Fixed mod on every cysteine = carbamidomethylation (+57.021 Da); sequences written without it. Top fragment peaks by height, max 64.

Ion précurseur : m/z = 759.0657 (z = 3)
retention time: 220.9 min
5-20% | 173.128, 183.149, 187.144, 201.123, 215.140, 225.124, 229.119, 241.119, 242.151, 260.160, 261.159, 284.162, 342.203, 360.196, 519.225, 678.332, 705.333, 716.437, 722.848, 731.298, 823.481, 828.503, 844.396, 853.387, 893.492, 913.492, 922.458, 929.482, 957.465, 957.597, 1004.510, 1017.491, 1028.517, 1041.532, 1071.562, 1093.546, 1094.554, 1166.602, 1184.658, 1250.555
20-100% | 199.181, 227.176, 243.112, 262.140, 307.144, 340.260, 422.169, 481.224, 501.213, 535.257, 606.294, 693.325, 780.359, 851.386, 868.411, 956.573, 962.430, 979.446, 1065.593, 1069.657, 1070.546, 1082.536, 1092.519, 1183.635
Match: LIILDMQENIIQASSALDCK
P(correct): 99%
Modifications: only the fixed ones
Formula: C97H167N25O33S2
Calculated monoisotopic mass: 2274.1600 Da
Precursor mass error: +6.7 ppm
Matched intensity: 57%
Fragment matches: {"307.144": "y2", "422.169": "y3", "535.257": "y4", "606.294": "y5", "693.325": "y6", "780.359": "y7", "851.386": "y8", "979.446": "y9", "1092.519": "y10", "227.176": "b2", "340.260": "b3", "1070.546": "b9", "1183.635": "b10", "962.430": "y9-NH3", "481.224": "y9-H2O^2", "1166.602": "b10-NH3", "199.181": "a2", "201.123": "int(LD-CO)", "229.119": "int(LD)", "242.151": "int(IQ)", "342.203": "int(ILD)"}

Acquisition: Source organism: Homo sapiens. Experimental condition: material: peripheral blood mononuclear cell nuclear extract; treatment: none (nuclear proteome); extract: nuclear extract, FASP digest; method: label-free, SAX fractionation; fraction: SAX pH 3. Fragmentation by HCD.